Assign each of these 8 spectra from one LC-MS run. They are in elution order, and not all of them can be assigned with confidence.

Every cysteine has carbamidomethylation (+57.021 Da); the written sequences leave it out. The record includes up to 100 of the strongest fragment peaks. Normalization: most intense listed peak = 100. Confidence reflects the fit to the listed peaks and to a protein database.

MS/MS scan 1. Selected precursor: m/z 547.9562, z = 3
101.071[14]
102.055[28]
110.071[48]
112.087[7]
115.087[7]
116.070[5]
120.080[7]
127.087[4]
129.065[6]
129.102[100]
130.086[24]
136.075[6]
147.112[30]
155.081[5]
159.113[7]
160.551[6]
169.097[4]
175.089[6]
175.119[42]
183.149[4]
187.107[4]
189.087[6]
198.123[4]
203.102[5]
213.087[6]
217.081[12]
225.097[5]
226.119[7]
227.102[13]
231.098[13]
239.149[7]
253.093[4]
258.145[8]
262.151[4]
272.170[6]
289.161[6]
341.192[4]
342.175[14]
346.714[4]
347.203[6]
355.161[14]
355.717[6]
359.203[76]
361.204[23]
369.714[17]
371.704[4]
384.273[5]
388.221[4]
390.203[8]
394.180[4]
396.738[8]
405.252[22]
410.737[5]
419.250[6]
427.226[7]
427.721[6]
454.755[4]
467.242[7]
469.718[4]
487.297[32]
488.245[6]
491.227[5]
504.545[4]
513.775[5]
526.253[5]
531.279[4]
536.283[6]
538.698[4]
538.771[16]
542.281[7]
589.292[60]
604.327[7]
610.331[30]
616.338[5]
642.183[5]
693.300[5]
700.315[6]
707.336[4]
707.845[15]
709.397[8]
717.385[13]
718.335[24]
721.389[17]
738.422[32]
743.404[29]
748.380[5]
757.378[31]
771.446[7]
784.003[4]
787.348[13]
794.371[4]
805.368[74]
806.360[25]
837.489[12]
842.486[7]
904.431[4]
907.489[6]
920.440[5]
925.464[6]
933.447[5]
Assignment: KVRPQEVSETEPSR (99%)
Formula: C68H116N22O25
Monoisotopic mass: 1640.8482 Da
Error: -0.9 ppm
Protein: Cilia- and flagella-associated protein 57 (CFAP57, Q96MR6)
Location: 1170-1183
Observed mass: 1640.847 Da
Peak identities: 101.071: immonium Q, 102.055: immonium E, 112.087: immonium R-NH3, 175.119: y1, 262.151: y2, 341.192: y3-H2O, 342.175: y3-NH3, 355.161: internal PQE, 359.203: y3, 361.204: b6-NH3++, 369.714: b6++, 384.273: b3, 394.180: y7-H2O++, 410.737: b7-NH3++, 419.250: b7++, 488.245: y4, 542.281: prec-NH3+++, 589.292: y5, 700.315: y6-H2O, 707.845: y12++, 718.335: y6, 721.389: b6-NH3, 738.422: b6, 748.380: y13-H2O++, 757.378: y13++, 787.348: y7-H2O, 805.368: y7, 837.489: b7, 904.431: y8, 907.489: b8-NH3

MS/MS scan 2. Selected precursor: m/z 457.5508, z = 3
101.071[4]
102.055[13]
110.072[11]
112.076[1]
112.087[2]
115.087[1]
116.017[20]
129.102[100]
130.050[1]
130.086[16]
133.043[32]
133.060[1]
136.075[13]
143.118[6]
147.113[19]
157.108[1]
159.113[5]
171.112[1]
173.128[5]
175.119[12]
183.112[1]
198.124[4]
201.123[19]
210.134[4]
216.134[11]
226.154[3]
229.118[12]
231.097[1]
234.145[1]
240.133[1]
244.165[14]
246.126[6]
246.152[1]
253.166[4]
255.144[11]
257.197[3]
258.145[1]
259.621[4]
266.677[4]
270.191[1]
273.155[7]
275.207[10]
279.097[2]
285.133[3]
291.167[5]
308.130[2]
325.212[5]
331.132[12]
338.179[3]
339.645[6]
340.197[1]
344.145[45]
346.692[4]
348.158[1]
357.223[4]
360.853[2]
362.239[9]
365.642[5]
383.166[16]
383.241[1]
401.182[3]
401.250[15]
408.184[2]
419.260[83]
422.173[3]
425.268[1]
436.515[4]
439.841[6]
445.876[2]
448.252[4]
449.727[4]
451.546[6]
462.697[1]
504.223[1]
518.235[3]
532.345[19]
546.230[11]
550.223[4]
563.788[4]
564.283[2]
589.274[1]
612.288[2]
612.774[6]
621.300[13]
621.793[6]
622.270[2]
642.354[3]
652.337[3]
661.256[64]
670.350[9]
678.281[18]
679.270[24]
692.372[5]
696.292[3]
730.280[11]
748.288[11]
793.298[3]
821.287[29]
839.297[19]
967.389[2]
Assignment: EN[Deamidated]RYDCLGSKK (99%)
Formula: C56H91N17O21S
Monoisotopic mass: 1369.6296 Da
Error: +0.7 ppm
Protein: Outer dense fiber protein 1 (ODF1, Q14990)
Location: 155-165
Observed mass: 1369.631 Da
Peak identities: 102.055: a1, 112.087: immonium R-NH3, 129.102: y1-H2O, 130.086: y1-NH3, 133.043: immonium C(cam), 136.075: immonium Y, 143.118: internal LG-CO, 147.113: y1, 171.112: internal LG, 198.124: internal SK-H2O, 210.134: y4++, 216.134: internal SK, 240.133: internal LGS-H2O, 255.144: internal GSK-H2O, 257.197: y2-H2O, 258.145: internal LGS, 266.677: y5++, 273.155: internal GSK, 275.207: y2, 279.097: internal YD, 331.132: b5-H2O++, 338.179: y6-NH3++, 346.692: y6++, 362.239: y3, 383.166: b3-H2O, 401.182: b3, 401.250: y4-H2O, 419.260: y4, 451.546: prec-H2O+++, 532.345: y5, 546.230: b4-H2O, 550.223: internal N[Deamidated]RYD, 563.788: y9++, 612.288: y10-H2O++, 612.774: b10++, 621.300: y10++, 661.256: b5-H2O, 679.270: b5, 692.372: y6, 821.287: b6-H2O, 839.297: b6

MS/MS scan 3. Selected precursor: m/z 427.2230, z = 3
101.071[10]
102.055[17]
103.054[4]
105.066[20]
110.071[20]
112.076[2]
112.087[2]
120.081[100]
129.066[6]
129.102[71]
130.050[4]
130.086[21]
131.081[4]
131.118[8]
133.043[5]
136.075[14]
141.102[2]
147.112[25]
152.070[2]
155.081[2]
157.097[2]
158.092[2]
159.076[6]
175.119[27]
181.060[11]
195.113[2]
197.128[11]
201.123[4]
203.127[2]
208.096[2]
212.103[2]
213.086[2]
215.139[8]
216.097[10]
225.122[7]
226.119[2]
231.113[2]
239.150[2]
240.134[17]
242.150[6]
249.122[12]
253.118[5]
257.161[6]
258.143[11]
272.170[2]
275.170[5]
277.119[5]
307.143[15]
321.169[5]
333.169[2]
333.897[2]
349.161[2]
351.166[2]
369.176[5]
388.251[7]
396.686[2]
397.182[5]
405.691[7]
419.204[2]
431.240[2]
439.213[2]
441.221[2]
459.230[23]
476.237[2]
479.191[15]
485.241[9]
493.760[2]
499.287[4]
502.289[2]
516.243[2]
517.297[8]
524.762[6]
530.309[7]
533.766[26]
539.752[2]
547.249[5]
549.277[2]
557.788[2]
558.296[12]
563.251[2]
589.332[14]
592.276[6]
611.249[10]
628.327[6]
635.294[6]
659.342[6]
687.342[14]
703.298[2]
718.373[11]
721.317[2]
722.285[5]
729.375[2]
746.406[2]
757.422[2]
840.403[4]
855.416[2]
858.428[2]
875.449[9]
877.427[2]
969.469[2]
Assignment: FEKETQELQK (99%)
Formula: C56H90N14O20
Monoisotopic mass: 1278.6456 Da
Error: +1.2 ppm
Protein: Dynein regulatory complex subunit 7 (DRC7, Q8IY82)
Location: 795-804
Observed mass: 1278.647 Da
Peak identities: 101.071: immonium Q, 102.055: immonium E, 120.081: immonium F, 129.102: y1-H2O, 130.086: y1-NH3, 147.112: y1, 249.122: a2, 257.161: y2-H2O, 258.143: y2-NH3, 275.170: y2, 277.119: b2, 388.251: y3, 493.760: y8-NH3++, 499.287: y4-H2O, 516.243: b4-H2O, 517.297: y4, 557.788: y9-H2O++, 628.327: y5-NH3, 635.294: b5, 729.375: y6-NH3, 746.406: y6, 858.428: y7-NH3, 875.449: y7

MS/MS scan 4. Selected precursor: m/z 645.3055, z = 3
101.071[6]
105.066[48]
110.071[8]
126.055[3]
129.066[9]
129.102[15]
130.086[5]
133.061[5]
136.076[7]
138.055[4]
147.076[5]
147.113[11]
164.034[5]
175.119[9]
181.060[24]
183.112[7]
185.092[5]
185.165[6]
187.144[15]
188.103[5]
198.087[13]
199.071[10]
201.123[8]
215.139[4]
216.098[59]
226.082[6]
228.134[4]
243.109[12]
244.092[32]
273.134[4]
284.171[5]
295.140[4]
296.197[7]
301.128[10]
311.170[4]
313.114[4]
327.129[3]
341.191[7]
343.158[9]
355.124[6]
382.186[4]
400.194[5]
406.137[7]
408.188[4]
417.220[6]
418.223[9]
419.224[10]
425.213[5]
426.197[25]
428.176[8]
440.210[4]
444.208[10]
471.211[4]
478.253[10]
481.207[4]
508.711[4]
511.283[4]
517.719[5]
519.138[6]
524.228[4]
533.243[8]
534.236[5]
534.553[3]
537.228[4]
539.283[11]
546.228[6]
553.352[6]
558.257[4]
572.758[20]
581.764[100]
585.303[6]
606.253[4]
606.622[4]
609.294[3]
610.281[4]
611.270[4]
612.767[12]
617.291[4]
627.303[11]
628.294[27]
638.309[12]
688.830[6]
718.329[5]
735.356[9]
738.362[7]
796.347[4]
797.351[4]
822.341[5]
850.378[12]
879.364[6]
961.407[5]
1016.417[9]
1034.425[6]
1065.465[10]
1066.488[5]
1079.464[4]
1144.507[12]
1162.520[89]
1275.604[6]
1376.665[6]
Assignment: SQN[Deamidated]QVTIPSQDQEHGHK (65%); SQNQ[Deamidated]VTIPSQDQEHGHK (35%)
Protein: Semenogelin-2 (SEMG2, Q02383)
Location: 446-462
Observed mass: 1932.895 Da
Peak identities for the first candidate: 101.071: immonium Q, 110.071: immonium H, 129.102: y1-H2O, 130.086: y1-NH3, 147.113: y1, 183.112: internal VT-H2O, 185.092: internal PS, 187.144: internal TI-CO, 188.103: a2, 198.087: b2-H2O, 199.071: b2-NH3, 201.123: internal VT, 215.139: internal TI, 216.098: b2, 228.134: internal QV, 244.092: internal QN[Deamidated], 284.171: y2, 313.114: b3-H2O, 341.191: y3, 343.158: internal N[Deamidated]QV, 428.176: internal PSQD, 444.208: internal N[Deamidated]QVT, 478.253: y4, 481.207: y8-NH3++, 524.228: y9-H2O++, 533.243: y9++, 558.257: b5, 572.758: y10-H2O++, 581.764: y10++, 638.309: y11++, 688.830: y12++, 718.329: y6-NH3, 735.356: y6, 738.362: y13++, 797.351: b14++, 850.378: y7, 961.407: y8-NH3, 1065.465: y9, 1144.507: y10-H2O, 1162.520: y10, 1275.604: y11, 1376.665: y12

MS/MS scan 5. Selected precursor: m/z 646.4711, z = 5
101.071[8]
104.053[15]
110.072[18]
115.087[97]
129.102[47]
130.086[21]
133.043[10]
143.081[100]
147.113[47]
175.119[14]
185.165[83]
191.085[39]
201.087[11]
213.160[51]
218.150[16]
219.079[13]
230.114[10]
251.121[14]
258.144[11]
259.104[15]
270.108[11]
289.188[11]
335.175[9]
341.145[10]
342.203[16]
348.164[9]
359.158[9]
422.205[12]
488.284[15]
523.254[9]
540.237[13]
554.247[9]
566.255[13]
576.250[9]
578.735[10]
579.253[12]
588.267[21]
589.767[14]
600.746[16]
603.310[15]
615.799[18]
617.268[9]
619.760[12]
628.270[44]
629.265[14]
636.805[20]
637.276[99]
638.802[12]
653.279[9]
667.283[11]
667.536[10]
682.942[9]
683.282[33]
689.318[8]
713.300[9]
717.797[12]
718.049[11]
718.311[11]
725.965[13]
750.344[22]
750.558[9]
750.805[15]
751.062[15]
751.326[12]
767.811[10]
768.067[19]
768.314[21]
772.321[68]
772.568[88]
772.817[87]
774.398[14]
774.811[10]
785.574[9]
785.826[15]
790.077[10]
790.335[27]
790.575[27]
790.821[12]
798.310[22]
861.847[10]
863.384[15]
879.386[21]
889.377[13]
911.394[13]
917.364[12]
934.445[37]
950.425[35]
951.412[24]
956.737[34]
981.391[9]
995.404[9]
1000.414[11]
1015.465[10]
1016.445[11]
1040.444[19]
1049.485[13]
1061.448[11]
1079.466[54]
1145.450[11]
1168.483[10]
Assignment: AASMSNRSDKAEEQ[Deamidated]CQEHQELDCTSGMK (55%); AASMSN[Deamidated]RSDKAEEQCQEHQELDCTSGMK (35%)
Protein: A-kinase anchor protein 4 (AKAP4, Q5JQC9)
Location: 663-690
Observed mass: 3227.319 Da
Peak identities for the first candidate: 101.071: immonium Q, 104.053: immonium M, 110.072: immonium H, 115.087: a2, 129.102: y1-H2O, 130.086: y1-NH3, 133.043: immonium C(cam), 143.081: b2, 147.113: y1, 230.114: b3, 335.175: y3, 422.205: y4, 523.254: y5, 653.279: y11++, 683.282: y6, 689.318: b13++, 717.797: y12++, 772.817: y13-H2O++, 798.310: y7, 861.847: y14++, 911.394: y8, 917.364: y15-H2O++, 956.737: y24+++, 1000.414: y25+++, 1040.444: y9, 1168.483: y10

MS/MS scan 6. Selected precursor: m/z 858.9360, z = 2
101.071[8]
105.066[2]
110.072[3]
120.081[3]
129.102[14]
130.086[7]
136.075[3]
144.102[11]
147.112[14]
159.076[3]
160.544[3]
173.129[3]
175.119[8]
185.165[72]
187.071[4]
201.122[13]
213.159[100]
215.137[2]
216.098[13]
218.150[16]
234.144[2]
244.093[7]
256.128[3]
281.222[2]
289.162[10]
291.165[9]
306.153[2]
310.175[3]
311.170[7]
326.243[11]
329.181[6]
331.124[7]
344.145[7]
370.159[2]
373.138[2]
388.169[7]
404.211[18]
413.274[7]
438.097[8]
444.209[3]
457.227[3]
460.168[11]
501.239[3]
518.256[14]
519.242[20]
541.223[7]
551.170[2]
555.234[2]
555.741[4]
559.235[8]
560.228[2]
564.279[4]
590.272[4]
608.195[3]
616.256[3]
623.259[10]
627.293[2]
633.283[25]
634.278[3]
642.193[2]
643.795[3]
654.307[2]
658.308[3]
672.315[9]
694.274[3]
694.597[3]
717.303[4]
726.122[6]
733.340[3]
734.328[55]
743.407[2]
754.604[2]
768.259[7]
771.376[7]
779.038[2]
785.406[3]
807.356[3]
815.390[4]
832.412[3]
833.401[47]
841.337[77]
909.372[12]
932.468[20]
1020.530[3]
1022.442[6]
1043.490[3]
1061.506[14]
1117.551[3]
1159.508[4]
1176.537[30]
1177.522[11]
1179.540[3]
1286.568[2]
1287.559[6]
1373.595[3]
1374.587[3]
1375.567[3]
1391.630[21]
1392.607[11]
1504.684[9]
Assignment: IVISQDEVVTNN[Deamidated]GEAK (85%); IVISQDEVVTN[Deamidated]NGEAK (15%)
Formula: C72H121N19O29
Monoisotopic mass: 1715.8578 Da
Error: -0.2 ppm
Protein: Mucin-6 (MUC6, Q6W4X9)
Location: 463-478
Observed mass: 1715.857 Da
Peak identities for the first candidate: 101.071: immonium Q, 129.102: y1-H2O, 130.086: y1-NH3, 147.112: y1, 159.076: internal GE-CO, 185.165: a2, 187.071: internal GE, 201.122: y2-NH3, 213.159: b2, 216.098: internal SQ, 218.150: y2, 244.093: internal QD, 326.243: b3, 329.181: y3-H2O, 331.124: internal SQD, 344.145: internal DEV, 404.211: y4, 413.274: b4, 444.209: internal ISQD, 460.168: internal SQDE, 519.242: y5, 616.256: y6-NH3, 633.283: y6, 643.795: y12-H2O++, 717.303: y7-NH3, 734.328: y7, 785.406: b7, 815.390: y8-H2O, 833.401: y8, 932.468: y9, 1043.490: y10-H2O, 1061.506: y10, 1159.508: y11-NH3, 1176.537: y11, 1286.568: y12-H2O, 1287.559: y12-NH3, 1373.595: y13-H2O, 1374.587: y13-NH3, 1391.630: y13

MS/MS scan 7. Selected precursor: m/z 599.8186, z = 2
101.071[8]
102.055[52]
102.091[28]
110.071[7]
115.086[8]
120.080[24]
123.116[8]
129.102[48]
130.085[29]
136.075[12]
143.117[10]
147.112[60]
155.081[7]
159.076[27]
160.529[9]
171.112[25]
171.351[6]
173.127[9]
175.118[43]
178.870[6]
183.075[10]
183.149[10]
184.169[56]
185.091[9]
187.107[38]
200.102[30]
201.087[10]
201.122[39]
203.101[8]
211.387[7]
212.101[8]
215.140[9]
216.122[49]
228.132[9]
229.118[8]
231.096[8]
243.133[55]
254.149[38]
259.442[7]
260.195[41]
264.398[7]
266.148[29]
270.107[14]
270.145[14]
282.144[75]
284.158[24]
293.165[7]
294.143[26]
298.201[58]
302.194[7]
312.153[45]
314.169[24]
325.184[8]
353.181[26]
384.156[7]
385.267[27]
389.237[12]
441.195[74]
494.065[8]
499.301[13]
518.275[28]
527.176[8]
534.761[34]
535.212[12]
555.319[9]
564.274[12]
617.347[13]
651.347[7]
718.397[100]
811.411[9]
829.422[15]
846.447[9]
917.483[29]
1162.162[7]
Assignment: [Gln->pyro-Glu]-QAVAQTVEELK (99%)
Formula: C52H87N13O19
Monoisotopic mass: 1197.6241 Da
Error: -1.2 ppm
Protein: Protein HEATR9 (HEATR9, A2RTY3)
Location: 388-398
Observed mass: 1197.623 Da
Peak identities: 101.071: immonium Q, 102.055: immonium E, 129.102: y1-H2O, 130.085: y1-NH3, 147.112: y1, 155.081: a2, 183.075: b2, 254.149: a3, 260.195: y2, 282.144: b3, 325.184: a4, 353.181: b4, 389.237: y3, 518.275: y4, 564.274: b6-H2O, 617.347: y5, 718.397: y6, 829.422: y7-NH3, 846.447: y7, 917.483: y8

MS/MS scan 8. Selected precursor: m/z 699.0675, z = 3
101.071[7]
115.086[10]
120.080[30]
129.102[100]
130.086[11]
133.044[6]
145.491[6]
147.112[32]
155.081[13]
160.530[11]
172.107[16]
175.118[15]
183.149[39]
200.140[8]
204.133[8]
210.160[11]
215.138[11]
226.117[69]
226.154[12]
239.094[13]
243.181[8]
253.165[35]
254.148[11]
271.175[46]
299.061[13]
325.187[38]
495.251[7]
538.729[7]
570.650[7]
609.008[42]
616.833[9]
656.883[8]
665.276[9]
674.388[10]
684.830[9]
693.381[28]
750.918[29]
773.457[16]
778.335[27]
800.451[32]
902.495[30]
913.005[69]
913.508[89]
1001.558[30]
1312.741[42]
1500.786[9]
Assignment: [Carbamyl]-KVPQVSTPTLVEVSRNLGK (99%)
Formula: C91H159N27O29
Monoisotopic mass: 2094.1797 Da
Error: +0.5 ppm
Protein: Albumin (ALB, P02768)
Location: 438-456
Observed mass: 2094.181 Da
Peak identities: 101.071: immonium Q, 129.102: y1-H2O, 130.086: y1-NH3, 147.112: y1, 172.107: b1, 204.133: y2, 215.138: internal TL, 226.117: internal PQ, 243.181: a2, 253.165: b2-H2O, 254.148: b2-NH3, 271.175: b2, 325.187: internal VPQ, 609.008: y17+++, 656.883: y12++, 674.388: y6, 693.381: prec-NH3+++, 750.918: y14++, 773.457: y7, 800.451: y15++, 902.495: y8, 913.005: y17++, 913.508: y17++ iso1, 1001.558: y9, 1312.741: y12

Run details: Species of origin: Homo sapiens. Digestion of the proteins employed trypsin. Peptide fragmentation: HCD.